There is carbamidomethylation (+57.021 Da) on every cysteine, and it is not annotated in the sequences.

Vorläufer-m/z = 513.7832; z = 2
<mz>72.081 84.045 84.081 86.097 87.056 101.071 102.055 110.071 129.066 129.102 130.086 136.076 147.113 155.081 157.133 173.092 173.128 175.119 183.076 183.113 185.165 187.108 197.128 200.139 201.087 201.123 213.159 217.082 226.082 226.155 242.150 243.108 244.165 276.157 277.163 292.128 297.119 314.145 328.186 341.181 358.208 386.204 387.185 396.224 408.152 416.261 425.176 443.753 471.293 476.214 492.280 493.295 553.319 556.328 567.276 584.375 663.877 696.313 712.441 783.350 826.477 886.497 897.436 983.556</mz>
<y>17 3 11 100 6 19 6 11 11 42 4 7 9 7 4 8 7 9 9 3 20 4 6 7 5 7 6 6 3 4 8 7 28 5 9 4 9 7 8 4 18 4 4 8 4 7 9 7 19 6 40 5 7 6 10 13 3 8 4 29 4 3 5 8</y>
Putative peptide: EANQIINPK, 99%
Modified residues: none
Elemental formula: C44H75N13O15
Calculated monoisotopic mass: 1025.5506 Da
Error: +1.3 ppm
Matched intensity: 50%
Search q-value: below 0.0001
Protein match: RNA helicase (100119520, A0A7M7QJ42)
Organism: Nasonia vitripennis
Neutral mass: 1025.552 Da
Order not shown by the fragments: E1-A2
What each peak is: y1+ (147.113); y2+ (244.165); y3+ (358.208); y4+ (471.293); y5+ (584.375); y6+ (712.441); y7+ (826.477); b2+ (201.087); y1-H2O+ (129.102); y1-NH3+ (130.086); y2-H2O+ (226.155); y3-NH3+ (341.181); b2-H2O+ (183.076); b3-H2O+ (297.119); b4-H2O+ (425.176); a1+ (102.055); a2+ (173.092); int(ANQ) (314.145); imm E-H2O (84.045); imm K-NH3 (84.081); imm L/I (86.097); imm N (87.056); imm Q (101.071)

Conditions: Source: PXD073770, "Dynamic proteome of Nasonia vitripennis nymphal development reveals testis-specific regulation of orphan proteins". Organism of origin: Nasonia vitripennis. The proteins were cleaved with trypsin. MS/MS acquired on Q Exactive HF.